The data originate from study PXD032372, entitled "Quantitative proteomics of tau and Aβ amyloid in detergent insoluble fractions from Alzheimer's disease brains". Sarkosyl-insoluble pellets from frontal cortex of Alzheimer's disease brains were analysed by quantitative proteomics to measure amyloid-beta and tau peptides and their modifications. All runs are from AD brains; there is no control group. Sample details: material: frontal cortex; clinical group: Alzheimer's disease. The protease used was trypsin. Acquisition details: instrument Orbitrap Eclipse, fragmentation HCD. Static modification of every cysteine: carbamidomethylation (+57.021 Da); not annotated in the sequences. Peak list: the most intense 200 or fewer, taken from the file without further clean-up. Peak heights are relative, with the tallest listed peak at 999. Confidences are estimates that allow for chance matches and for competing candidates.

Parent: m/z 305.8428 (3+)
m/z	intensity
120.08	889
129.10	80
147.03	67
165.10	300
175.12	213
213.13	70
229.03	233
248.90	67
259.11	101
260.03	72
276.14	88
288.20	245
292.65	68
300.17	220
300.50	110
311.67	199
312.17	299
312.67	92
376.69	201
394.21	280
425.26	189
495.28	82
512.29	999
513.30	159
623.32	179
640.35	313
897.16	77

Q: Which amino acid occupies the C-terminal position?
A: It is arginine (R).

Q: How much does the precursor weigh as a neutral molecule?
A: That works out to 914.507 Da: (m/z − 1.00728) × 3.

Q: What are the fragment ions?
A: 175.12 = y1, 288.20 = y2, 425.26 = y3, 213.13 = y3++, 512.29 = y4, 640.35 = y5, 394.21 = y6++, 623.32 = y5-NH3, 311.67 = y5-H2O++, 312.17 = y5-NH3++, 300.17 = precursor-NH3+++, 120.08 = immonium F, 300.50 = precursor-NH3+++ 13C, 513.30 = y4 13C

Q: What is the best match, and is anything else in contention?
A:
1) KFQSHIR (0.99)